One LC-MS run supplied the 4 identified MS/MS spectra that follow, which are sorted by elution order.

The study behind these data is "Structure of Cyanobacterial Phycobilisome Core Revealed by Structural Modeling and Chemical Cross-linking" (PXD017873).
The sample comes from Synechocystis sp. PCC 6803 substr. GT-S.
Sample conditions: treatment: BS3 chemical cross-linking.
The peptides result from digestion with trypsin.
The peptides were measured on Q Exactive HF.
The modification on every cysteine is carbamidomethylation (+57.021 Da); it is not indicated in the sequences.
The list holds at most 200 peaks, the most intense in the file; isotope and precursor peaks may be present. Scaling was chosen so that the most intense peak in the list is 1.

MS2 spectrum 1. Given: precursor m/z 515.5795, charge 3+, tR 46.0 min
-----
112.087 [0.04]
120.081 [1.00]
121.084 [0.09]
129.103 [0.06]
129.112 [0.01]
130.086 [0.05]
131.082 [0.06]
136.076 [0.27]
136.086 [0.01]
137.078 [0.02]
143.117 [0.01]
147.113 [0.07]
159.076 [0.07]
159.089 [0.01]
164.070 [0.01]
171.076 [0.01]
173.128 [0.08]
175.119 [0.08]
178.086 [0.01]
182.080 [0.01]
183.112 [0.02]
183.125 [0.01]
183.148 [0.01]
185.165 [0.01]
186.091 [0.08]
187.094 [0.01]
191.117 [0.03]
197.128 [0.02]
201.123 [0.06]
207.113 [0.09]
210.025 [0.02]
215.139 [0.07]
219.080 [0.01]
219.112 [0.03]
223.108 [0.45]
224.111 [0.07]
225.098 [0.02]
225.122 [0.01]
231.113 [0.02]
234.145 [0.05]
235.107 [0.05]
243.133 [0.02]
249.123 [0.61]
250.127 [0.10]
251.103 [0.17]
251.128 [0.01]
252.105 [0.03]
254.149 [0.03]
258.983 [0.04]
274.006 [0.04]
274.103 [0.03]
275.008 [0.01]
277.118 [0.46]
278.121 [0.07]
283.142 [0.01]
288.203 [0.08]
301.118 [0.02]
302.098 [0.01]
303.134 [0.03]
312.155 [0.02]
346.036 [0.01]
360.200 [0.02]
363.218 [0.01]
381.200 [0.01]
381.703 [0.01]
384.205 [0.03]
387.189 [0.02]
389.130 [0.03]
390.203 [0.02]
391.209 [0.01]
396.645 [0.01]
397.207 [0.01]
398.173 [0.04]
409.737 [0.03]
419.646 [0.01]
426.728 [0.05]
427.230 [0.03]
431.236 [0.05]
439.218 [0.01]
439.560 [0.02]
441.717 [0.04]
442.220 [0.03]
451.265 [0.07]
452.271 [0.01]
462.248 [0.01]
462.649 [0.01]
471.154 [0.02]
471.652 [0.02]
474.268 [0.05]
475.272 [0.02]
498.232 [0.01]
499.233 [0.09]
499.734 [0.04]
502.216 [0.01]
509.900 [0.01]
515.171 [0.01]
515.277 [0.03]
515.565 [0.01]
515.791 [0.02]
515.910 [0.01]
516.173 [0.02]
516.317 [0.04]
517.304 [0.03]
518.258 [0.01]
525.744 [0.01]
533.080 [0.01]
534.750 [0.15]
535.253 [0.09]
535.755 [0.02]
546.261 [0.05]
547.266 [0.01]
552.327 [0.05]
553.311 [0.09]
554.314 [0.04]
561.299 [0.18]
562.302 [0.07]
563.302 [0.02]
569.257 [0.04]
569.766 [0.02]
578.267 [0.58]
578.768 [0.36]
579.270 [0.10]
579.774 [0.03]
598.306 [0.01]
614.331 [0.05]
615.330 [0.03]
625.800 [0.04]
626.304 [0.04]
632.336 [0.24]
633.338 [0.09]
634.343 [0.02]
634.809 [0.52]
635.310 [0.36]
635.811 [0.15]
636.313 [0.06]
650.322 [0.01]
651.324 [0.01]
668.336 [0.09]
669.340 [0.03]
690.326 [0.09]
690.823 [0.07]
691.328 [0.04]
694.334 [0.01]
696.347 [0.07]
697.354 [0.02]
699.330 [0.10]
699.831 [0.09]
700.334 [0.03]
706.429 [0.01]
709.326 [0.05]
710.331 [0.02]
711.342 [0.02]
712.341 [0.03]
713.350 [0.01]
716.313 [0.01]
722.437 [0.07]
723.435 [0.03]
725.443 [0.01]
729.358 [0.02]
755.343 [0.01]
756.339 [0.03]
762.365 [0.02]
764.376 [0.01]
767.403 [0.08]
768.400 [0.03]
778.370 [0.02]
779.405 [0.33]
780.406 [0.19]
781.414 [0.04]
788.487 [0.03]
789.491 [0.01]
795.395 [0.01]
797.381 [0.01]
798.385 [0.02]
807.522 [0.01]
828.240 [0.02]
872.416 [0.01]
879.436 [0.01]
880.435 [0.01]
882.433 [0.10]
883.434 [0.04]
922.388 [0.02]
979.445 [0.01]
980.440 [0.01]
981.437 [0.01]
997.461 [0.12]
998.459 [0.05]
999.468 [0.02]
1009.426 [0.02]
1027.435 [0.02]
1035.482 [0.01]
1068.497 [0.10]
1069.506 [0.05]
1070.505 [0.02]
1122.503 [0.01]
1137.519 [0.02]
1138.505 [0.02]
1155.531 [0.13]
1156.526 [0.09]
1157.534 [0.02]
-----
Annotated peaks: 147.113: y(1); 234.145: y(2); 397.207: y(3); 553.311: y(4); 668.336: y(5); 767.403: y(6); 384.205: y(6)++; 882.433: y(7); 441.717: y(7)++; 997.461: y(8); 499.233: y(8)++; 1068.497: y(9); 534.750: y(9)++; 1155.531: y(10); 578.267: y(10)++; 634.809: y(11)++; 699.330: y(12)++; 277.118: b(2); 390.203: b(3); 129.103: y(1)-H2O; 130.086: y(1)-NH3; 650.322: y(5)-H2O; 979.445: y(8)-H2O; 980.440: y(8)-NH3; 525.744: y(9)-H2O++; 1137.519: y(10)-H2O; 1138.505: y(10)-NH3; 569.257: y(10)-H2O++; 625.800: y(11)-H2O++; 690.326: y(12)-H2O++; 249.123: a(2); 509.900: prec-NH3+++; 131.082: internal-SA-CO; 159.076: internal-SA; 173.128: internal-IS-CO; 183.112: internal-IS-H2O; 201.123: internal-IS; 215.139: internal-EI-CO; 225.122: internal-EI-H2O; 243.133: internal-EI; 274.103: internal-SAD; 302.098: internal-ADD; 387.189: internal-ISAD; 389.130: internal-SADD; 112.087: imm(R-NH3); 120.081: imm(F); 129.112: imm(R); 136.076: imm(Y); 121.084: imm(F) 13C; 137.078: imm(Y) 13C; 250.127: a(2) 13C; 251.128: a(2) 13C2; 278.121: b(2) 13C; 391.209: b(3) 13C; 442.220: y(7)++ 13C; 499.734: y(8)++ 13C; 535.253: y(9)++ 13C; 535.755: y(9)++ 13C2; 554.314: y(4) 13C; 578.768: y(10)++ 13C; 579.270: y(10)++ 13C2; 579.774: y(10)++ 13C3; 626.304: y(11)-H2O++ 13C; 635.310: y(11)++ 13C; 635.811: y(11)++ 13C2; 636.313: y(11)++ 13C3; 669.340: y(5) 13C; 690.823: y(12)-H2O++ 13C; 691.328: y(12)-H2O++ 13C2; 699.831: y(12)++ 13C; 700.334: y(12)++ 13C2; 768.400: y(6) 13C; 883.434: y(7) 13C; 981.437: y(8)-NH3 13C; 998.459: y(8) 13C; 999.468: y(8) 13C2; 1069.506: y(9) 13C; 1070.505: y(9) 13C2; 1156.526: y(10) 13C; 1157.534: y(10) 13C2
Proposed peptides:
1. FEISADDVDRYSK (0.99)
Mass error: +0.8 ppm
Bonds covered: 12 of 12
Likely co-fragmented peptide: SYFASGELR (2+), giving 175.119: y(1); 251.103: b(2); 288.203: y(2); 398.173: b(3); 474.268: y(4); 561.299: y(5); 632.336: y(6); 779.405: y(7)

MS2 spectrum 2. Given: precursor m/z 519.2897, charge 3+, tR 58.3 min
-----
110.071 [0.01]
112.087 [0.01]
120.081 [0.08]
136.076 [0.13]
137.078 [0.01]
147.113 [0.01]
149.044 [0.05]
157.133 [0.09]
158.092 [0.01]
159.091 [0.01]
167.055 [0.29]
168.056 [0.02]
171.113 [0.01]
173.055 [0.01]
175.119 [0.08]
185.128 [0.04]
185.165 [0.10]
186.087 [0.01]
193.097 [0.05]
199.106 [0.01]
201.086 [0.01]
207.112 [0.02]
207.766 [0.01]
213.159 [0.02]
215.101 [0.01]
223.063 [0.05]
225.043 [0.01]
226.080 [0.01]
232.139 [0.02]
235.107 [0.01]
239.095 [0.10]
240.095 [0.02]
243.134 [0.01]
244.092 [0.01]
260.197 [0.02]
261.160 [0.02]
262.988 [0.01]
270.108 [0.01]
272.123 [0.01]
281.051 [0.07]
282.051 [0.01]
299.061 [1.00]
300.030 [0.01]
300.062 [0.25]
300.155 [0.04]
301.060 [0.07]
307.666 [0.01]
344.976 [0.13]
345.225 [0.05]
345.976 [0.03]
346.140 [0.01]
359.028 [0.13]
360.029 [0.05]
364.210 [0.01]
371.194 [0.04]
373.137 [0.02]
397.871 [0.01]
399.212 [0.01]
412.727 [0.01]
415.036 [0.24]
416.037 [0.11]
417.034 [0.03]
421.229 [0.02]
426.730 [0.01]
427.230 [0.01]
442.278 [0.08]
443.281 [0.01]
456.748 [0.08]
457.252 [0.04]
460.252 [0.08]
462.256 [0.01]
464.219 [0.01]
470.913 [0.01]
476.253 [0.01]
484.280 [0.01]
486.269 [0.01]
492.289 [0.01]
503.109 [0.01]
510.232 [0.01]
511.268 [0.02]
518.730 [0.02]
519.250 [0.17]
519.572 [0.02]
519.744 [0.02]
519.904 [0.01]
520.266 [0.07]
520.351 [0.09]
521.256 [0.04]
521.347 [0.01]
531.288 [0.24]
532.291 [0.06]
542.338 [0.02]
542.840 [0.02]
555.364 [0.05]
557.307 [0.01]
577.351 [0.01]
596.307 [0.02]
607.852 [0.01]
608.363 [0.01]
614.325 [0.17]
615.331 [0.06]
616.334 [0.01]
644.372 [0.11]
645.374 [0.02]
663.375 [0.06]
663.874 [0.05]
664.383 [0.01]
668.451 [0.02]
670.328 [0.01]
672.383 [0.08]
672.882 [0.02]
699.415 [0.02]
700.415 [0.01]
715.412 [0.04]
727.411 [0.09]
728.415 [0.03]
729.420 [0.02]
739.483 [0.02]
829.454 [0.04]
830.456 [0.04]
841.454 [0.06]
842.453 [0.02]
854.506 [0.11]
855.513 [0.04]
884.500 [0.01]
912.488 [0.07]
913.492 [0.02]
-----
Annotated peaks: 175.119: y(1); 345.225: y(3); 460.252: y(4); 531.288: y(5); 644.372: y(6); 715.412: y(7); 829.454: y(8); 486.269: b(4); 557.307: b(5); 614.325: b(6); 307.666: b(6)++; 727.411: b(7); 364.210: b(7)++; 841.454: b(8); 421.229: b(8)++; 912.488: b(9); 456.748: b(9)++; 158.092: y(1)-NH3; 699.415: a(7); 884.500: a(9); 300.155: internal-LAD; 371.194: internal-LEAG; 112.087: imm(R-NH3); 457.252: b(9)++ 13C; 532.291: y(5) 13C; 615.331: b(6) 13C; 616.334: b(6) 13C2; 645.374: y(6) 13C; 700.415: a(7) 13C; 728.415: b(7) 13C; 729.420: b(7) 13C2; 830.456: y(8) 13C; 842.453: b(8) 13C; 913.492: b(9) 13C
Proposed peptides:
1. RSLEAGINALADAVR (0.99)
Mass error: -0.3 ppm
Bonds covered: 10 of 14

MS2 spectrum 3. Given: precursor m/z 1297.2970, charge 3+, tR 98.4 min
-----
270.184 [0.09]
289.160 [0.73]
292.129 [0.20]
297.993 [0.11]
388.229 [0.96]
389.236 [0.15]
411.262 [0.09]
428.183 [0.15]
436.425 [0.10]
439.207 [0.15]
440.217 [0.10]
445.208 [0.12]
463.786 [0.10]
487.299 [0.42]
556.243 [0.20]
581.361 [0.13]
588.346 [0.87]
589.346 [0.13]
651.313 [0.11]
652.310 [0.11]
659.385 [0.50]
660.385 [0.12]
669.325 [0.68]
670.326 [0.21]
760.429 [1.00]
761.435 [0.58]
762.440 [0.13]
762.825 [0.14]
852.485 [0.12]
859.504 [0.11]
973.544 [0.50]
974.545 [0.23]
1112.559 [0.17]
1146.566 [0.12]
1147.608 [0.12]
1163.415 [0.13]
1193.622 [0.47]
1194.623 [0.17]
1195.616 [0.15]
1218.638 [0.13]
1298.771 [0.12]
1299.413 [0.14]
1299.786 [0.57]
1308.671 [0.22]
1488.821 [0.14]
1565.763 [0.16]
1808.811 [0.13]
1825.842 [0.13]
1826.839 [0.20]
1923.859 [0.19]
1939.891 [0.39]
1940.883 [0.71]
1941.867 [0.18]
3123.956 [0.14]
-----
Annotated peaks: 289.160: y(2); 388.229: y(3); 487.299: y(4); 588.346: y(5); 659.385: y(6); 760.429: y(7); 859.504: y(8); 973.544: y(9); 1193.622: y(11); 1308.671: y(12); 1825.842: y(16); 1939.891: y(17); 428.183: b(3); 556.243: b(4); 669.325: b(5); 1808.811: y(16)-NH3; 651.313: b(5)-H2O; 292.129: internal-YQ; 411.262: internal-LPIS; 389.236: y(3) 13C; 589.346: y(5) 13C; 660.385: y(6) 13C; 670.326: b(5) 13C; 761.435: y(7) 13C; 762.440: y(7) 13C2; 974.545: y(9) 13C; 1194.623: y(11) 13C; 1195.616: y(11) 13C2; 1826.839: y(16) 13C; 1940.883: y(17) 13C
Proposed peptides:
1. TYYQLPISLAVEAAMEAVNTCQQDGYNVTATVVNR (0.90)
Mass error: +0.8 ppm
Bonds covered: 15 of 34

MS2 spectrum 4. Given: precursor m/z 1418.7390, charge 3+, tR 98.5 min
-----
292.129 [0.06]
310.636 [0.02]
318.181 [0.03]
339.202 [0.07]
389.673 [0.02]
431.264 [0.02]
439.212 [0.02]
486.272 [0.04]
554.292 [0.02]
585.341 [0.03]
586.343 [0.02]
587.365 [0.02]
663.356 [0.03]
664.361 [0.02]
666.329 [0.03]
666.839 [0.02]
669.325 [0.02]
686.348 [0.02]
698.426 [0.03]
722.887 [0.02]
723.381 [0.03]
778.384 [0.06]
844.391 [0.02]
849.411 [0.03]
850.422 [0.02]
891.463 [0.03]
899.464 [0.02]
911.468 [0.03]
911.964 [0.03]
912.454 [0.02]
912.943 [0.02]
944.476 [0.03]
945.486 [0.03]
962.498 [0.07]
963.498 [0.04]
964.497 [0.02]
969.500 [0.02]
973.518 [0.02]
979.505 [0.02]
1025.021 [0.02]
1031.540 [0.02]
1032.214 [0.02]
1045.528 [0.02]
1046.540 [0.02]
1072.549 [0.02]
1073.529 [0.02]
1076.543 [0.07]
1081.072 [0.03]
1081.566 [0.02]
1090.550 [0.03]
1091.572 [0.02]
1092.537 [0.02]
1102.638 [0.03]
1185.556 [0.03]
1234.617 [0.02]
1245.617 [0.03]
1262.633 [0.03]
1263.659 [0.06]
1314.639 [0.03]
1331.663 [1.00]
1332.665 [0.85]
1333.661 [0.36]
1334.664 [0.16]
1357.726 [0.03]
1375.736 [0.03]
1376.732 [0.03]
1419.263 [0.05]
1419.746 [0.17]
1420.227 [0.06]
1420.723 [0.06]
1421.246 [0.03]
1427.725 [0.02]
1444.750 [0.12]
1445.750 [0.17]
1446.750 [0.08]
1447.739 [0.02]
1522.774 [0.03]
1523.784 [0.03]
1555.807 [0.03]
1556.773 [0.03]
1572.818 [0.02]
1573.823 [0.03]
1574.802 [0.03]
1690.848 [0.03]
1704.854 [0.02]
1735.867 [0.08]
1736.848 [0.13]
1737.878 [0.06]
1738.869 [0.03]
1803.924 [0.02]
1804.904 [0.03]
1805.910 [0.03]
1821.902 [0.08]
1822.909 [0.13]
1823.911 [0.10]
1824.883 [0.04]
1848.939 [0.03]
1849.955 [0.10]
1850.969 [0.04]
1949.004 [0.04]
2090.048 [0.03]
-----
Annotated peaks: 663.356: y(6); 778.384: y(7); 891.463: y(8); 1076.543: y(10); 1234.617: y(12); 1331.663: y(13); 666.329: y(13)++; 1444.750: y(14); 722.887: y(14)++; 1572.818: y(15); 1735.867: y(16); 1848.939: y(17); 686.348: b(7); 849.411: b(8); 962.498: b(9); 1090.550: b(10); 1262.633: b(12); 1375.736: b(13); 1522.774: b(14); 1821.902: b(17); 1314.639: y(13)-NH3; 1427.725: y(14)-NH3; 1555.807: y(15)-NH3; 1523.784: y(29)-NH3++; 1573.823: y(30)-H2O++; 554.292: b(6)-H2O; 669.325: b(7)-NH3; 944.476: b(9)-H2O; 1072.549: b(10)-H2O; 1073.529: b(10)-NH3; 1245.617: b(12)-NH3; 1357.726: b(13)-H2O; 1803.924: b(17)-H2O; 1804.904: b(17)-NH3; 292.129: internal-YQ; 318.181: internal-VAF; 339.202: internal-QLP; 431.264: internal-AFVI; 486.272: internal-PAVAF; 585.341: internal-PAVAFV; 586.343: internal-PAVAFV 13C; 664.361: y(6) 13C; 945.486: b(9)-H2O 13C; 963.498: b(9) 13C; 964.497: b(9) 13C2; 1332.665: y(13) 13C; 1333.661: y(13) 13C2; 1334.664: y(13) 13C3; 1376.732: b(13) 13C; 1445.750: y(14) 13C; 1446.750: y(14) 13C2; 1805.910: b(17)-NH3 13C; 1822.909: b(17) 13C; 1823.911: b(17) 13C2
Proposed peptides:
1. ATIGTQNYIQTALFNNAPAVAFVIYQLPGTNALDTANMVK (0.90)
Mass error: +2.8 ppm
Bonds covered: 18 of 39